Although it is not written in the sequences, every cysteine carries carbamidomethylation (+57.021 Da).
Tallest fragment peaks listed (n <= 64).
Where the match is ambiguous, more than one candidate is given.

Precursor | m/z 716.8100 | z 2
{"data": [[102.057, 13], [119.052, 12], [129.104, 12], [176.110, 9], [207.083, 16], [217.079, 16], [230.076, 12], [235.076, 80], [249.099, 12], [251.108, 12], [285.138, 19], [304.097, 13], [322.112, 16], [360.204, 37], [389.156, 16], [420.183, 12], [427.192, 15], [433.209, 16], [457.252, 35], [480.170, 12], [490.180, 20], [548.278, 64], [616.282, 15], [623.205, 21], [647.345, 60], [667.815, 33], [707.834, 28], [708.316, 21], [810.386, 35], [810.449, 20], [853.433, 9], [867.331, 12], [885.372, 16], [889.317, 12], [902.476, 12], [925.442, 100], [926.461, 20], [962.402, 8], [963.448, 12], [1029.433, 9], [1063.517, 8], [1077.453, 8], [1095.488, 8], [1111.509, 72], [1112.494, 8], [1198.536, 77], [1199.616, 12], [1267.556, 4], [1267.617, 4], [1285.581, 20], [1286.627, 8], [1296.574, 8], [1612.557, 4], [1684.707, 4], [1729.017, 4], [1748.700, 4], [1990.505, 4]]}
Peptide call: M(ox)SSWDYVSTGQR
Chance of being right: 0.99
Other candidates: none
Elemental formula: C60H89N17O22S
Theoretical neutral mass: 1431.6089 Da
Measured neutral mass: 1431.605 Da
Cleavage: one end was not made by the enzyme
Residues whose order the peaks leave open: S8-T9, G10-R12
Assigned peaks:
ion	m/z
a2	207.083
b2	235.076
b3-H2O	304.097
b3	322.112
y3	360.204
b4-H2O	490.180
y5	548.278
b5	623.205
y6	647.345
b7-H2O	867.331
y8	925.442
y9	1111.509
y10	1198.536
y11-H2O	1267.556
y11	1285.581

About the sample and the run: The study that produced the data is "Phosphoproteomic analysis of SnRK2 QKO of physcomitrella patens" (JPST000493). Recorded for this sample: organism: Physcomitrella patens. Digest: trypsin. The experiment used TripleTOF 5600 as its mass spectrometer.